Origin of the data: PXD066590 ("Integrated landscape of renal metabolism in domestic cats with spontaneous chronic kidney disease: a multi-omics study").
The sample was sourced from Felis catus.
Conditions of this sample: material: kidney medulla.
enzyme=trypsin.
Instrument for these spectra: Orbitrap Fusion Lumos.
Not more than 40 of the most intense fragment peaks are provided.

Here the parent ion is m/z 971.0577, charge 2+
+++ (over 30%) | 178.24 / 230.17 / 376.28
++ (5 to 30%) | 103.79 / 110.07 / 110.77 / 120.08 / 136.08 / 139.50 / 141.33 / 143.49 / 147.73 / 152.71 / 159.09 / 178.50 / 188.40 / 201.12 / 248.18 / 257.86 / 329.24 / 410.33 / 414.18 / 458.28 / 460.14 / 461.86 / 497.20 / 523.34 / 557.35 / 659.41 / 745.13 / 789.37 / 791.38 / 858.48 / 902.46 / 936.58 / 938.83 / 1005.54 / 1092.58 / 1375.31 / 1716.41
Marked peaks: 376.28 -> y1 +K[+229.1629], 523.34 -> y2 +F, 936.58 -> y6, 329.24 -> b1 +[+229.1629]-V, 458.28 -> b2 +E, 557.35 -> b3 +V, 858.48 -> b6 +TEA, 1005.54 -> b7 +F, 1092.58 -> b8 +S, 120.08 -> imm F, 230.17 -> tag ion
Top hit: [+229.1629]-VEVTEAFSVNIFK[+229.1629]
Est. probability: 99%
Modifications: a TMT 6/10/11-plex tag on the N-terminus and a TMT 6/10/11-plex tag on K13
Elemental formula: C85[13C]8H147N17[15N]2O25
Monoisotopic mass: 1940.1025 Da
Error: -0.8 ppm
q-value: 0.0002
Source protein: Lysosome-associated membrane glycoprotein 1 (LAMP1, A0ABI8A9Y9)
Residues: 364-376
Taxon: Felis catus
Observed mass: 1940.101 Da